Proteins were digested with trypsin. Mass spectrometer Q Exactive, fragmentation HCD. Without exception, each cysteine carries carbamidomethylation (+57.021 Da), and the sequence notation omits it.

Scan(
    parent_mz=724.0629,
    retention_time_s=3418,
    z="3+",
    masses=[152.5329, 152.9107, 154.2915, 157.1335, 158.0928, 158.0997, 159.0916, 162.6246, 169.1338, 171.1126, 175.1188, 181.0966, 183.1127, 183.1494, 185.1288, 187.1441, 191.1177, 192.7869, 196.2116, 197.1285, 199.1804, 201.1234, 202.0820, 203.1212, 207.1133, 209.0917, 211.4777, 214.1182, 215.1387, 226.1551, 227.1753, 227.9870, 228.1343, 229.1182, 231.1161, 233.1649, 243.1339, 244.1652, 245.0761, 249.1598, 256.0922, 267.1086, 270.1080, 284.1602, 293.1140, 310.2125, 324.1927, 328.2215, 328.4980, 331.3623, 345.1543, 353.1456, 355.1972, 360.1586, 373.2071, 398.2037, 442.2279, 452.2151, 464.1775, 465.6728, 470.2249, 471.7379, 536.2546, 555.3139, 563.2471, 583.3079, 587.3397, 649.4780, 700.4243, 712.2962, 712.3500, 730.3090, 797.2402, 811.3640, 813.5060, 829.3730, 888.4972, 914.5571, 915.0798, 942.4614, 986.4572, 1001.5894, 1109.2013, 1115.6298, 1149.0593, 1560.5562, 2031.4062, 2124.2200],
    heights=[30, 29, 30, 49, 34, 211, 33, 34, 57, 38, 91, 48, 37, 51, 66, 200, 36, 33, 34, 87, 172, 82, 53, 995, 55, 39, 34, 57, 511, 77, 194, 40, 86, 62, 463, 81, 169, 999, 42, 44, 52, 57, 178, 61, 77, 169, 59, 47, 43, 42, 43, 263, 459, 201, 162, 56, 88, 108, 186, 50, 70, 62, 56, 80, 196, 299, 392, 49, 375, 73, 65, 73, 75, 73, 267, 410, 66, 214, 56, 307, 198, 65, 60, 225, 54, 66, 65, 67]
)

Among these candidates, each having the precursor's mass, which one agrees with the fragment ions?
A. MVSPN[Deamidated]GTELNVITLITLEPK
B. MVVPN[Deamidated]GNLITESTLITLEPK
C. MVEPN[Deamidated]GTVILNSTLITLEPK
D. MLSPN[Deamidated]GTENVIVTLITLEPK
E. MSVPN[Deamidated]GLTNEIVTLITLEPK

Option C. Matched b and y ions by option: 7 for A, 8 for B, 13 for C, 6 for D and 6 for E.

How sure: strong
Peak identities: 244.1652: y(2); 373.2071: y(3); 587.3397: y(5); 700.4243: y(6); 813.5060: y(7); 914.5571: y(8); 1001.5894: y(9); 1115.6298: y(10); 231.1161: b(2); 360.1586: b(3); 730.3090: b(7); 829.3730: b(8); 942.4614: b(9); 226.1551: y(2)-H2O; 355.1972: y(3)-H2O; 712.2962: b(7)-H2O; 811.3640: b(8)-H2O; 203.1212: a(2); 183.1127: int. TV-H2O; 187.1441: int. TL-CO; 197.1285: int. TL-H2O; 199.1804: int. IL-CO; 201.1234: int. TV; 202.0820: int. NS; 215.1387: int. TL; 227.1753: int. IL; 228.1343: int. LN; 229.1182: int. VE; 243.1339: int. LE; 270.1080: int. PN[Deamidated]G; 310.2125: int. TLI-H2O; 328.2215: int. TLI; 470.2249: int. PN[Deamidated]GTV; 583.3079: int. PN[Deamidated]GTVI